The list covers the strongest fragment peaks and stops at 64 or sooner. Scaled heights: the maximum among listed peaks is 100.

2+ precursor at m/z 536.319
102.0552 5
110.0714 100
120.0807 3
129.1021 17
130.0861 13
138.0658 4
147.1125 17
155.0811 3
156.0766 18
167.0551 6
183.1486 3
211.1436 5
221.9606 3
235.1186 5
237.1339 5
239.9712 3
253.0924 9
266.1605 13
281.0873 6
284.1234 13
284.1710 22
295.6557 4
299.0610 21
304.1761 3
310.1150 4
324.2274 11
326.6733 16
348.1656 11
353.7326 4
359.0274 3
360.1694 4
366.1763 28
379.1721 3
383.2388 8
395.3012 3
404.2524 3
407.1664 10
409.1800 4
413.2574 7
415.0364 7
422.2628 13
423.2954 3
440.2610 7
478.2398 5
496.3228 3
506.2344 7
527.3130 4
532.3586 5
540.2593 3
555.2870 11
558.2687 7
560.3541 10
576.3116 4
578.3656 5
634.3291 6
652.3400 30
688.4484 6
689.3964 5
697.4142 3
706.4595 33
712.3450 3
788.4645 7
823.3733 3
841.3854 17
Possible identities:
1) LDHPLLVHK (firm, 99%)
Formula: C50H82N14O12; Calculated mass: 1070.6237 Da; Share of listed intensity explained: 56%; Cleavages seen: 6 of 8; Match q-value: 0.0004; Protein: Coagulation factor V (F5, F7DZ01); Organism: Equus caballus; Observed mass: 1070.623 Da; Residues the ladder does not order: L1-D2, P4-L5
Explained peaks: 110.0714 imm. H; 706.4595 y(6); 366.1763 b(3); 284.1710 y(2); 147.1125 y(1); 129.1021 y(1)-H2O; 266.1605 y(2)-H2O; 422.2628 y(7)++; 130.0861 y(1)-NH3; 348.1656 b(3)-H2O; 324.2274 internal-PLL; 560.3541 internal-PLLVH; 253.0924 internal-DH; 383.2388 y(3); 788.4645 b(7); 211.1436 internal-PL; 689.3964 b(6); 235.1186 internal-HP; 237.1339 internal-VH; 353.7326 y(6)++; 576.3116 b(5); 527.3130 parent-H2O++; 423.2954 internal-PLLV; 183.1486 internal-PL-CO; 496.3228 y(4)

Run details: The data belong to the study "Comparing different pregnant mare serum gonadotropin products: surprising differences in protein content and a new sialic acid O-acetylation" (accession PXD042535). Sample source (organism): Equus caballus. The digestion used trypsin. The instrument in this experiment was Q Exactive.